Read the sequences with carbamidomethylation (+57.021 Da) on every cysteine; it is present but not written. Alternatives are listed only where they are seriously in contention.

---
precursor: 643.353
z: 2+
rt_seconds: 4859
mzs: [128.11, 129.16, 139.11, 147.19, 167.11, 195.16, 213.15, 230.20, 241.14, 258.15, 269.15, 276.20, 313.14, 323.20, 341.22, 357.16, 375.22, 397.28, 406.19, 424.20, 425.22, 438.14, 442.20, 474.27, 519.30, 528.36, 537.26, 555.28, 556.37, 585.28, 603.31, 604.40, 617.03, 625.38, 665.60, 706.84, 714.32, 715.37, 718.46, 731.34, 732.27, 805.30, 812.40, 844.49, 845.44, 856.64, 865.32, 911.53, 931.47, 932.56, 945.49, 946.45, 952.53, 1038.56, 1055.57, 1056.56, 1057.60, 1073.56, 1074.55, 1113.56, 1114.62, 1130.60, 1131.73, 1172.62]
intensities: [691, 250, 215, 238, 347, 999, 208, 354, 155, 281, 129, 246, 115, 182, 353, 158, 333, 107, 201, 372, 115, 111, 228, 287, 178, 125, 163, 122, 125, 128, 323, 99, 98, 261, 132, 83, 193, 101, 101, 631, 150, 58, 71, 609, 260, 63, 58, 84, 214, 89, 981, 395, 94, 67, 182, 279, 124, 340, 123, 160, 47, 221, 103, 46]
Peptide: [+42.0106]-LGQTLQEVVEK (strong)
Modifications: acetylation on the N-terminus; Molecular formula: C56H96N14O20; Calculated mass: 1284.6925 Da; Share of listed intensity explained: 74%; Organism: Danio rerio; Observed mass: 1284.691 Da
Assignments:
a1	128.11
y1	147.19
b2-18	195.16
b2	213.15
y2-18	258.15
y2	276.20
a3	313.14
b3-18	323.20
b3	341.22
y3-18 or y6-18^2	357.16
y3	375.22
b4-18	424.20
b4	442.20
y4	474.27
b5-18 or y9^2	537.26
b5	555.28
y5-18	585.28
y5	603.31
y5+i	604.40
y6-17	714.32
y6-17+i	715.37
y6	731.34
y6+i	732.27
b7	812.40
y7	844.49
y7+i	845.44
b8	911.53
y8	945.49
y8+i	946.45
y9-18	1055.57
y9-17	1056.56
y9-17+i	1057.60
y9	1073.56
y9+i	1074.55
y10-17	1113.56
y10-17+i	1114.62
y10	1130.60
y10+i	1131.73

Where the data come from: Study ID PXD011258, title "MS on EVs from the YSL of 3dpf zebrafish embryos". The origin of the sample is Danio rerio. Sample details: material: extracellular vesicles. Proteins were proteolysed with trypsin. Acquisition: HCD on LTQ Orbitrap. Low-resolution MS/MS; allow 0.5 m/z on fragment masses.